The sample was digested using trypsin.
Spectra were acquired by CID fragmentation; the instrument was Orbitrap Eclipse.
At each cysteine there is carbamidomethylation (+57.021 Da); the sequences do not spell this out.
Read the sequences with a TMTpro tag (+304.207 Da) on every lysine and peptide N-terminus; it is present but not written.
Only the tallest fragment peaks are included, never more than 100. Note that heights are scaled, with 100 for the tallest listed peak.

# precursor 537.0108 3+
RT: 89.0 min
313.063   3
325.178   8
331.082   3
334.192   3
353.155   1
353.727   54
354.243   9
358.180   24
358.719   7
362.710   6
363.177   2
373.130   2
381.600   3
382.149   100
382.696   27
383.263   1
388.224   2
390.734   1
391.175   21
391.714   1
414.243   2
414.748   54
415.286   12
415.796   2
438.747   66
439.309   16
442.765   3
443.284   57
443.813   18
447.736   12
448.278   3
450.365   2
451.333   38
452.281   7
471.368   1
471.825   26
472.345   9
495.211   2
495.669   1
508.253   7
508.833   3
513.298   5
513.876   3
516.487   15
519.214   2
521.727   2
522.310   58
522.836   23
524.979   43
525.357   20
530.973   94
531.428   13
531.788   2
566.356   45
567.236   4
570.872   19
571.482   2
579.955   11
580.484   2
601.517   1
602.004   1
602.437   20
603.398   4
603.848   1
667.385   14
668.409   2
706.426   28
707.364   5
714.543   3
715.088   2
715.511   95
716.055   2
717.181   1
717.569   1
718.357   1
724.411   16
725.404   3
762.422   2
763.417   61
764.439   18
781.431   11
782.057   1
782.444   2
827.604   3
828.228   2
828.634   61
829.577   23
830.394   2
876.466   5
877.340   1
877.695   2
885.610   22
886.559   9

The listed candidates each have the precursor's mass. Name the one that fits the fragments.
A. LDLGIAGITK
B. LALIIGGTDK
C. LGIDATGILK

Best fit: B
Matched b and y ions by option: 1 for A, 10 for B and 1 for C.

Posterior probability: 99%
Peaks accounted for: 334.192 [y3(2+)]; 362.710 [y4(2+)]; 382.696 [y5-17(2+)]; 438.747 [y6-18(2+)]; 451.333 [y1]; 566.356 [y2]; 602.437 [b3]; 667.385 [y3]; 706.426 [y4-18]; 707.364 [y4-17]; 715.511 [b4]; 724.411 [y4]; 725.404 [y4+i]; 763.417 [y5-18]; 764.439 [y5-17]; 781.431 [y5]; 782.444 [y5+i]; 885.610 [b6]